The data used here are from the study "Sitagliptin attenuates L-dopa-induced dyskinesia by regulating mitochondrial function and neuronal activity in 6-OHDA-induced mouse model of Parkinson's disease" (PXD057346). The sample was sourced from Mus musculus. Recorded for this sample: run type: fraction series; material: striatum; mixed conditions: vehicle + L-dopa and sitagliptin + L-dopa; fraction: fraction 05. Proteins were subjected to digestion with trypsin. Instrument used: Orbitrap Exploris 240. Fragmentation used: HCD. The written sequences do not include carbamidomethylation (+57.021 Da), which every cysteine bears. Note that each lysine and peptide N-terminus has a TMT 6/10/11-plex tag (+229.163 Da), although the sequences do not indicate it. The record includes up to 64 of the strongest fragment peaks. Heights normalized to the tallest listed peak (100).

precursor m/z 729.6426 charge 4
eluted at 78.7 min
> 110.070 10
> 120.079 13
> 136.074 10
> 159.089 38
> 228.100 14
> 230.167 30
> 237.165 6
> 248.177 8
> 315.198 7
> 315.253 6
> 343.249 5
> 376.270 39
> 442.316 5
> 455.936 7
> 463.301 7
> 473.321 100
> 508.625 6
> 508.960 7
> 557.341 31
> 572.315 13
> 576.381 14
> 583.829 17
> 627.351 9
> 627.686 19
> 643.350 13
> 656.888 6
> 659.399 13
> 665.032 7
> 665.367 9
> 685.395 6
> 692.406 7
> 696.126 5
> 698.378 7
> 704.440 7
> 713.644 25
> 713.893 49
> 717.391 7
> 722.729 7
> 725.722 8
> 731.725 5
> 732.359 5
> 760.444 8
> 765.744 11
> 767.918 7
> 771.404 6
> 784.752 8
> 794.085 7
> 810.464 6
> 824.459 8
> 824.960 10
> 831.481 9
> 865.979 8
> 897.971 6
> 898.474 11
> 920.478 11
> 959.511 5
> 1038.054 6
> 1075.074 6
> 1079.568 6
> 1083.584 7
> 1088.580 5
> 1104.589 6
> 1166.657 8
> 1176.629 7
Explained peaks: y1 = 376.270, y2 = 473.321, y2^2 = 237.165, y3 = 659.399, y4 = 760.444, y5 = 831.481, y7 = 1104.589, b1 = 343.249, b2 = 442.316, b3 = 557.341, b4 = 685.395, b8 = 1166.657, b8^2 = 583.829, b10-NH3^2 = 717.391, b11-NH3^2 = 767.918, b12-NH3^2 = 824.459, b13-NH3^2 = 897.971, a1 = 315.253, precursor-CH4SO^4 = 713.644, imm. W = 159.089, intact tag = 230.167, precursor-CH4SO^4+i = 713.893, b12-NH3^2+i = 824.960, b13-NH3^2+i = 898.474
Best hit: IVDQIRPDRQTLM[Oxidation]WSATWPK
Estimated confidence: 99%
Precursor error: -16.5 ppm; Share of listed intensity explained: 58%; Backbone bonds with an ion: 11 of 19; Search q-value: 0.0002; Neutral mass: 2914.541 Da; Order not fixed by the main ion series: I5-D8, R9-M13, W14-S15
Further peaks fit a co-eluting peptide: DNLAQQSFNM[Oxidation]EQANYTIQSLK, charge 4, m/z 730.11; its peaks: b3 = 572.315, y3 = 576.381, b4 = 643.350, y4 = 704.440, b5 = 771.404